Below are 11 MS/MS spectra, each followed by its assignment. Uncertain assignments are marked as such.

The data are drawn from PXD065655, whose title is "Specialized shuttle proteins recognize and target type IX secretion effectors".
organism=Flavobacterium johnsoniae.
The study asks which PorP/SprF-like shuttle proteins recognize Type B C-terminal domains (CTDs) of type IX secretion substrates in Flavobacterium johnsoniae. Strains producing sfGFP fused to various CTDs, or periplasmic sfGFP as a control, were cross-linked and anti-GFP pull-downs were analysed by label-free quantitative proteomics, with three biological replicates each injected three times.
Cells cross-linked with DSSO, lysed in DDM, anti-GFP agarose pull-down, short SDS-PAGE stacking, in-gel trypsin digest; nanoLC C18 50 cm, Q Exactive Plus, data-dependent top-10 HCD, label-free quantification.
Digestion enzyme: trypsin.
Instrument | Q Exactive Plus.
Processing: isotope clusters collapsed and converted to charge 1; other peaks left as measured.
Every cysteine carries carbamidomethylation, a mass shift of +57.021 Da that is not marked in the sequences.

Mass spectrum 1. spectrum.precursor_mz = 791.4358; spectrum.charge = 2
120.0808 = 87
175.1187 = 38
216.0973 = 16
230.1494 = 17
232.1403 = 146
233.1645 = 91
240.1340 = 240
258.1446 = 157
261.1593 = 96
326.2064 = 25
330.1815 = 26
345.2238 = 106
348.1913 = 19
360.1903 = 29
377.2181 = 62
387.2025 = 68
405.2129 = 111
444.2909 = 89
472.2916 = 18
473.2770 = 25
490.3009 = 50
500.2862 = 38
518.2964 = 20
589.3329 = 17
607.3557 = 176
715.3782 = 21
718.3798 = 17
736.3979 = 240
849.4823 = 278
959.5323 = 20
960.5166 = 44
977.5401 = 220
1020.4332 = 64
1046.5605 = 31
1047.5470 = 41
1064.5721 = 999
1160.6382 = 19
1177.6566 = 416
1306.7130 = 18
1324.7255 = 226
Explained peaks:
* 175.1187 = y1 +R
* 232.1403 = y2 +G
* 345.2238 = y3 +I
* 444.2909 = y4 +V
* 607.3557 = y5 +Y
* 736.3979 = y6 +E
* 849.4823 = y7 +L
* 977.5401 = y8 +Q
* 1064.5721 = y9 +S
* 1177.6566 = y10 +L
* 589.3329 = y10^2
* 1324.7255 = y11 +F
* 258.1446 = b3 +GSI
* 405.2129 = b4 +F
* 518.2964 = b5 +L
* 959.5323 = y8-18
* 960.5166 = y8-17
* 1046.5605 = y9-18
* 1047.5470 = y9-17
* 1160.6382 = y10-17
* 1306.7130 = y11-18
* 240.1340 = b3-18
* 387.2025 = b4-18
* 500.2862 = b5-18
* 715.3782 = b7-18
* 230.1494 = a3
* 377.2181 = a4
* 490.3009 = a5
* 216.0973 = int. SQ
* 233.1645 = int. IF-28
* 261.1593 = int. IF
* 330.1815 = int. SIF-18
* 348.1913 = int. SIF
* 120.0808 = imm. F
Rank 1: GSIFLSQLEYVIGR
Posterior probability: 0.99
Modifications: none | Molecular formula: C73H116N18O21 | Precursor error: +0.5 ppm | Cleavages seen: 11 of 13 | Species: Flavobacterium johnsoniae

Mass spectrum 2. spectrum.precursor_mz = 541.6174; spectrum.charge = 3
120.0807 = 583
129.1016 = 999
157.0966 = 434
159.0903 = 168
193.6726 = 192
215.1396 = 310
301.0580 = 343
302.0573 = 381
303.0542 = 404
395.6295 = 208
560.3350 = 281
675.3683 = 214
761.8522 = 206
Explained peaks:
* 560.3350 = y6
* 675.3683 = y7 +D
* 157.0966 = b2 +GV
* 129.1016 = a2
* 215.1396 = int. TL
* 120.0807 = imm. F
Rank 1: GVASFTLSNADAAALSK
Posterior probability: 0.60

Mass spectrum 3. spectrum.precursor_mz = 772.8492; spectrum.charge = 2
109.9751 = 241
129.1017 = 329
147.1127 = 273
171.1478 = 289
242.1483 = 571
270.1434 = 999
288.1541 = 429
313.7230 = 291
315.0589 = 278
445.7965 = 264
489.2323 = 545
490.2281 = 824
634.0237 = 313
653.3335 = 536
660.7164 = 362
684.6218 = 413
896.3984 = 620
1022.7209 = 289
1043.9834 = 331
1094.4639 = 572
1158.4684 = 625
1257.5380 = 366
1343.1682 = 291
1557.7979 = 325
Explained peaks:
* 147.1127 = y1 +K
* 896.3984 = y9
* 1158.4684 = y11 +DM[+15.9949]
* 1257.5380 = y12 +V
* 288.1541 = b3 +TSV
* 129.1017 = y1-18
* 1094.4639 = y11-64
* 270.1434 = b3-18
Rank 1: TSVVDM[+15.9949]NEGTSGGFK
Posterior probability: 0.90
Modifications: oxidation on M6 | Molecular formula: C63H101N17O26S | Precursor error: +0.9 ppm | Cleavages seen: 4 of 14 | Species: Flavobacterium johnsoniae

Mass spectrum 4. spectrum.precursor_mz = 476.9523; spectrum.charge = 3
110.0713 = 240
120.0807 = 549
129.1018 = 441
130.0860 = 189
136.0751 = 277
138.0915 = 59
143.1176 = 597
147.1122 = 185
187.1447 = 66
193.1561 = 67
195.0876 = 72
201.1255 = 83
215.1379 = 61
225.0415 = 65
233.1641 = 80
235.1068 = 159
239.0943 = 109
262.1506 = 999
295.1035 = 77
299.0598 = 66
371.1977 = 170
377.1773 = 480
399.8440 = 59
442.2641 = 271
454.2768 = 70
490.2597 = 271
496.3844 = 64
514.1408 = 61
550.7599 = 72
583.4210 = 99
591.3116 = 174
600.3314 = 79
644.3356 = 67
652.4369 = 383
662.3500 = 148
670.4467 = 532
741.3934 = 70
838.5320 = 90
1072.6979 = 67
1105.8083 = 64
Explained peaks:
* 147.1122 = y1 +K
* 442.2641 = b4
* 129.1018 = y1-18
* 130.0860 = y1-17
Rank 1: KLEATNLLAEAKK
Posterior probability: 0.60

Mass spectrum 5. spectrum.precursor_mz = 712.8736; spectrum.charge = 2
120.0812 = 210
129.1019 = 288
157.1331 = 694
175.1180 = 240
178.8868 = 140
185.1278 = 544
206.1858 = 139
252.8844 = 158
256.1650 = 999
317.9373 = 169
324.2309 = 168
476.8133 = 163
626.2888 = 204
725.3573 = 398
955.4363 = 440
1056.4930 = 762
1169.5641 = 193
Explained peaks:
* 175.1180 = y1 +R
* 626.2888 = y5
* 725.3573 = y6 +V
* 955.4363 = y8 +TE
* 1056.4930 = y9 +T
* 1169.5641 = y10 +L
* 185.1278 = b2 +AI
* 256.1650 = b3 +A
* 157.1331 = a2
Rank 1: AIALTTEVYSNSR
Posterior probability: 0.99
Modifications: none | Molecular formula: C61H101N17O22 | Precursor error: +1.4 ppm | Cleavages seen: 7 of 12 | Species: Flavobacterium johnsoniae

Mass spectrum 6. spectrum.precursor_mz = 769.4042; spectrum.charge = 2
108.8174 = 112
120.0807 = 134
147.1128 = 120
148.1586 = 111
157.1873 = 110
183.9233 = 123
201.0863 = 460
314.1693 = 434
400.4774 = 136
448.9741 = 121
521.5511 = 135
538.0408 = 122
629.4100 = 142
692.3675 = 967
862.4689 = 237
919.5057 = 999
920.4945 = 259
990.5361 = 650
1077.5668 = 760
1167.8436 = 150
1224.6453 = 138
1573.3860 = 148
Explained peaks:
* 692.3675 = y6
* 862.4689 = y8 +GL
* 919.5057 = y9 +G
* 990.5361 = y10 +A
* 1077.5668 = y11 +S
* 1224.6453 = y12 +F
* 201.0863 = b2 +AE
* 314.1693 = b3 +L
* 120.0807 = imm. F
Rank 1: AELFSAGGLPVSSFR
Posterior probability: 0.99
Modifications: none | Molecular formula: C70H108N18O21 | Precursor error: +0.1 ppm | Cleavages seen: 7 of 14 | Species: Flavobacterium johnsoniae

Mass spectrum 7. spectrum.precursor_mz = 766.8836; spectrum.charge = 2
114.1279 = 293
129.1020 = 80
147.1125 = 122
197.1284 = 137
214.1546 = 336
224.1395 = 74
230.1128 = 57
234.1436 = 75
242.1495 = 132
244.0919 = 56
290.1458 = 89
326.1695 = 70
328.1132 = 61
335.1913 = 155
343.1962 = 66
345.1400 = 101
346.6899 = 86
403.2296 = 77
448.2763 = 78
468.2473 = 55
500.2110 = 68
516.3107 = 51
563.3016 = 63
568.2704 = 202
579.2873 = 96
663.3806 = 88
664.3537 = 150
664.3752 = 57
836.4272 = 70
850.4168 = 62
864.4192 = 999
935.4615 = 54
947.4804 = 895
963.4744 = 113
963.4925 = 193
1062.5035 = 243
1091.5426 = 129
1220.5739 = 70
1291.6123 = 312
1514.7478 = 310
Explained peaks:
* 147.1125 = y1 +K
* 234.1436 = y2 +S
* 335.1913 = y3 +T
* 448.2763 = y4 +I
* 563.3016 = y5 +D
* 664.3537 = y6 +T
* 947.4804 = y8 +PW
* 1062.5035 = y9 +D
* 1291.6123 = y11 +TQ
* 242.1495 = b2 +QL
* 343.1962 = b3 +T
* 129.1020 = y1-18
* 224.1395 = b2-18
* 326.1695 = b3-17
* 568.2704 = b5-18
* 214.1546 = a2
* 230.1128 = int. TQ
* 244.0919 = int. QD
* 345.1400 = int. TQD
* 500.2110 = int. DPWT
Rank 1: QLTQDPWTDITSK
Posterior probability: 0.99
Modifications: none | Molecular formula: C67H105N17O24 | Precursor error: +0.5 ppm | Cleavages seen: 10 of 12

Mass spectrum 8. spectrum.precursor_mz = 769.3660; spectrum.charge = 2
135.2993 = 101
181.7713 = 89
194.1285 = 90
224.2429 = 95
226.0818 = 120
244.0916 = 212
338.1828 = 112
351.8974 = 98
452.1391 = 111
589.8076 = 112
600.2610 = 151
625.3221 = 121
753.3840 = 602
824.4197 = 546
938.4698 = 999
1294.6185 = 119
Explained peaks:
* 338.1828 = y2 +YR
* 625.3221 = y5 +SSI
* 753.3840 = y7 +GA
* 824.4197 = y8 +A
* 938.4698 = y9 +N
* 1294.6185 = y12 +ENL
* 244.0916 = b2 +EN
* 600.2610 = b5 +ENL
* 226.0818 = b2-18
Rank 1: ENENLNAGASSIYR
Posterior probability: 0.90
Modifications: none | Molecular formula: C63H100N20O25 | Precursor error: +0.4 ppm | Cleavages seen: 6 of 13 | Species: Flavobacterium johnsoniae

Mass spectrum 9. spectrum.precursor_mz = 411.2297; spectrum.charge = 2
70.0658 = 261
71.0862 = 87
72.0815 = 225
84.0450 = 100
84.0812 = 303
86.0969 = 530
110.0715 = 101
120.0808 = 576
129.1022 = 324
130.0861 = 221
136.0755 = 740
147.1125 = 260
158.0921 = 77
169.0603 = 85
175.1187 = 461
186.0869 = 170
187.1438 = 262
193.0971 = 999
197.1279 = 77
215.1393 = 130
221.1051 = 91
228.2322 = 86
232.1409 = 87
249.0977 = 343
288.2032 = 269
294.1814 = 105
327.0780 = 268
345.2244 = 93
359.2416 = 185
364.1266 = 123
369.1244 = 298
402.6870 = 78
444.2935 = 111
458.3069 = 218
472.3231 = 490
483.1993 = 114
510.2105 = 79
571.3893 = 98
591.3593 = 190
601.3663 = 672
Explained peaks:
* 175.1187 = y1 +R
* 288.2032 = y2 +L
* 359.2416 = y3 +A
* 472.3231 = y4 +I
* 601.3663 = y5 +E
* 158.0921 = y1-17
* 193.0971 = a2
* 84.0450 = imm. E-18
* 86.0969 = imm. L/I
* 136.0755 = imm. Y
Rank 1: GYEIALR
Posterior probability: 0.99
Modifications: none | Molecular formula: C37H60N10O11 | Precursor error: +0.7 ppm | Cleavages seen: 5 of 6 | Species: Flavobacterium johnsoniae

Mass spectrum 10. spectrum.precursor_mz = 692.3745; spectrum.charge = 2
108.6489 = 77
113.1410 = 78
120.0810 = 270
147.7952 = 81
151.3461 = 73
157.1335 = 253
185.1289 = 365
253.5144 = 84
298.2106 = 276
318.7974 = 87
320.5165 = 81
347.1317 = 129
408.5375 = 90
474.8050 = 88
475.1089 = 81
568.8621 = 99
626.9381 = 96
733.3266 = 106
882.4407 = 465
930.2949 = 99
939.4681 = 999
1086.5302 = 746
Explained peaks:
* 882.4407 = y8
* 939.4681 = y9 +G
* 1086.5302 = y10 +F
* 185.1289 = b2 +AL
* 298.2106 = b3 +L
* 157.1335 = a2
* 120.0810 = imm. F
Rank 1: ALLFGPFAGFSTR
Posterior probability: 0.90
Modifications: none | Molecular formula: C67H98N16O16 | Precursor error: -0.2 ppm | Cleavages seen: 4 of 12 | Species: Flavobacterium johnsoniae

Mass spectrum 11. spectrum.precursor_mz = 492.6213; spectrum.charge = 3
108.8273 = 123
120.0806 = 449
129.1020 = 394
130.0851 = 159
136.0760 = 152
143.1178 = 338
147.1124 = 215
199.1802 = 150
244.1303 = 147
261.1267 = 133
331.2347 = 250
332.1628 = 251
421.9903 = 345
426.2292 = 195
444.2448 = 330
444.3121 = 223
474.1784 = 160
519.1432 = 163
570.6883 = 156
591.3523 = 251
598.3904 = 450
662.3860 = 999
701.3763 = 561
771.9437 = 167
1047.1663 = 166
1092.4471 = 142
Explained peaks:
* 147.1124 = y1 +K
* 331.2347 = y3 +AL
* 444.3121 = y4 +L
* 591.3523 = y5 +M[+15.9949]
* 662.3860 = y6 +A
* 244.1303 = b2 +DK
* 444.2448 = b4 +TV
* 701.3763 = b7 +ISG
* 129.1020 = y1-18
* 130.0851 = y1-17
* 598.3904 = y6-64
* 426.2292 = b4-18
* 261.1267 = int. M[+15.9949]L
* 332.1628 = int. LAM[+15.9949]
Rank 1: DKTVISGLAM[+15.9949]LALK
Posterior probability: 0.99
Modifications: oxidation on M10 | Molecular formula: C65H118N16O20S | Precursor error: -0.6 ppm | Cleavages seen: 8 of 13 | Species: Flavobacterium johnsoniae